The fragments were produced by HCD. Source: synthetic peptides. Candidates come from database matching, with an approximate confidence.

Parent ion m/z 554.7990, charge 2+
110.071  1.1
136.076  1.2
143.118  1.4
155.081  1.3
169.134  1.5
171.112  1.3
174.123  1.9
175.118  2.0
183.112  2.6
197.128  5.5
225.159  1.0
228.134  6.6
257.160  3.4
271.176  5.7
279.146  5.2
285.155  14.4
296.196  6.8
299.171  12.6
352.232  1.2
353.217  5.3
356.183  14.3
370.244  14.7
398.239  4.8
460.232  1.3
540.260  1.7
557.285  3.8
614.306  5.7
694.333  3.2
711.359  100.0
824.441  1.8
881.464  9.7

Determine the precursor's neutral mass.
Evaluating 2 × (m/z − 1.00728) gives 1107.583 Da.

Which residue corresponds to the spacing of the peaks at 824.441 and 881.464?
The residue matching the gap of 57.023 is glycine (G), residue mass 57.021.

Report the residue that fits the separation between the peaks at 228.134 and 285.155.
The peaks are 57.021 apart, matching glycine (G) with residue mass 57.021.

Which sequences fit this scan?
* GAVGLPGPPGMR	secure

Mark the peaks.
* 175.118 = y1 +R
* 460.232 = y4 +PGM
* 557.285 = y5 +P
* 614.306 = y6 +G
* 711.359 = y7 +P
* 356.183 = y7²⁺
* 824.441 = y8 +L
* 881.464 = y9 +G
* 228.134 = b3 +GAV
* 285.155 = b4 +G
* 398.239 = b5 +L
* 540.260 = y5-NH3
* 694.333 = y7-NH3
* 257.160 = a4
* 370.244 = a5
* 143.118 = internal AV-CO
* 155.081 = internal PG
* 171.112 = internal AV

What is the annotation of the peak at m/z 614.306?
mz=614.306; ion=y6; description=the last 6 residues (GPPGMR), charge 1+

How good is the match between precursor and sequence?
m/z (calc) = 554.8002; error = -2.2 ppm.